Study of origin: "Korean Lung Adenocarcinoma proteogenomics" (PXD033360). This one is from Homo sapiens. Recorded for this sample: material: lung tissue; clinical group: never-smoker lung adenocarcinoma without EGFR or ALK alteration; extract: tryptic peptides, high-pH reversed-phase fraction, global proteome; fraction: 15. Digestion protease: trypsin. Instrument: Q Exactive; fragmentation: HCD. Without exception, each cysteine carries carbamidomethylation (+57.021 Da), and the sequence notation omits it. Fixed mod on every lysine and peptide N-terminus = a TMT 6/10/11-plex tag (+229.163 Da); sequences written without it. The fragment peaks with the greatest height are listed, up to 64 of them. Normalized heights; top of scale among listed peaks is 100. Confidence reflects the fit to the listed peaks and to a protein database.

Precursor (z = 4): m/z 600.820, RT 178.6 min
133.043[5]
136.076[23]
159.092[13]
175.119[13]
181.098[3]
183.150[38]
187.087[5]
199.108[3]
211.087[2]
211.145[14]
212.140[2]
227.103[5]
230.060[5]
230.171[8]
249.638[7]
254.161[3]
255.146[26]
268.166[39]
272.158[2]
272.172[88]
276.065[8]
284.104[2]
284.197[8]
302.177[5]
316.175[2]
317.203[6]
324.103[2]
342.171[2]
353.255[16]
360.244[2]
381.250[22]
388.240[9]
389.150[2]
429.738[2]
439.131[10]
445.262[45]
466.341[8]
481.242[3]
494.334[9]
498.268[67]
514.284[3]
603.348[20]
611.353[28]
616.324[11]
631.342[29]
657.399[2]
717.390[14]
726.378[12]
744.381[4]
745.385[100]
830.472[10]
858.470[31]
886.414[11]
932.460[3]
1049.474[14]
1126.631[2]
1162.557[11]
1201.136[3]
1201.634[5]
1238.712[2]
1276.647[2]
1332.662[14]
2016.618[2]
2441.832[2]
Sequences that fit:
1. SAGWNIPIGLLYCDLPEPR: very high, 99%
Modified residues: only the fixed ones
Formula: C107[13C]4H171N26[15N]O30S
Calculated mass: 2399.2510 Da
Backbone bonds with an ion: 15 of 18
Source protein: Serotransferrin (TF, P02787)
Taxon: Homo sapiens
Order taken from the database: P7-I8, G9-L10, P16-E17
Fragment matches: immonium C(cam) 133.04, immonium Y 136.08, immonium W 159.09, y(1) 175.12, internal IP-CO 183.15, internal PE-CO 199.11, internal IP 211.15, internal PE 227.10, cleaved tag 230.17, y(4) 2+ 249.64, y(2)-H2O 254.16, y(2)-NH3 255.15, internal PIG 268.17, y(2) 272.17, internal CD 276.07, internal IGL 284.20, b(1) 317.20, internal YC 324.10, a(2) 360.24, internal IPIG 381.25, b(2) 388.24, internal CDL 389.15, internal YCD 439.13, b(3) 445.26, y(4)-NH3 481.24, internal PIGLL 494.33, y(4) 498.27, a(4) 603.35, y(5) 611.35, b(4) 631.34, internal PIGLLY 657.40, a(5) 717.39, y(6) 726.38, b(5) 745.39, a(6) 830.47, b(6) 858.47, y(7) 886.41, y(8) 1049.47, y(9) 1162.56, b(10) 1238.71, y(11) 1332.66